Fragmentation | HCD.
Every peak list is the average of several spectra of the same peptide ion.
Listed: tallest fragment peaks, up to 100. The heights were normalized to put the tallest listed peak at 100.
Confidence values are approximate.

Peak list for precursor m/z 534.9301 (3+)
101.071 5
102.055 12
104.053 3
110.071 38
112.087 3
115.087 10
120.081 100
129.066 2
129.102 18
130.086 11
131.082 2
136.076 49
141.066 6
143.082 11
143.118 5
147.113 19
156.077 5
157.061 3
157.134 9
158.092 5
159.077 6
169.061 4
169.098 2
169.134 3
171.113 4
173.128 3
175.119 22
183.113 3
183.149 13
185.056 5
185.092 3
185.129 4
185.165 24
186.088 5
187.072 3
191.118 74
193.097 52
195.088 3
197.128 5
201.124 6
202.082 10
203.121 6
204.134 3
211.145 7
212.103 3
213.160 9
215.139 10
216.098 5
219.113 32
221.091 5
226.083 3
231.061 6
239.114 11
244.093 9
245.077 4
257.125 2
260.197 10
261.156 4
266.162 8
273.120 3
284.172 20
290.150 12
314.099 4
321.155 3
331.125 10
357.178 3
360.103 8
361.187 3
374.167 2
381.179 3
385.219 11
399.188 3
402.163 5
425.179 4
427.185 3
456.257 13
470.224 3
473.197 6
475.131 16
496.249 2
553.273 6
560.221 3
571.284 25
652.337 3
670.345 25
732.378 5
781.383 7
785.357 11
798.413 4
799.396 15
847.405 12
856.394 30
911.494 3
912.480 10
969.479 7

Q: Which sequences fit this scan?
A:
#1 AFAASNELEVN(deam)ATHK 99%

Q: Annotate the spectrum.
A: imm. E 102.055, imm. H 110.071, internal-AA-CO 115.087, imm. F 120.081, y1-H2O+ 129.102, y1-NH3+ 130.086, internal-AS-CO 131.082, internal-AS-H2O 141.066, internal-AA 143.082, y1+ 147.113, internal-AS 159.077, internal-N(deam)A 187.072, a2+ 191.118, internal-SN 202.082, internal-NE-CO 216.098, b2+ 219.113, internal-NE-H2O 226.083, internal-TH 239.114, internal-NE 244.093, y2-H2O+ 266.162, internal-ASN 273.120, y2+ 284.172, b3+ 290.150, internal-SNE 331.125, internal-NEL 357.178, b4+ 361.187, y3+ 385.219, internal-ASNE 402.163, internal-N(deam)ATH 425.179, y4+ 456.257, y5-H2O+ 553.273, y5+ 571.284, y6-H2O+ 652.337, y7-H2O+ 781.383, y7+ 799.396, y8+ 912.480

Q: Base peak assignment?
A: The signal at m/z 120.081 is annotated imm. F: the immonium ion of phenylalanine.

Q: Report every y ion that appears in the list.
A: y1, y2, y3, y4, y5, y7 and y8.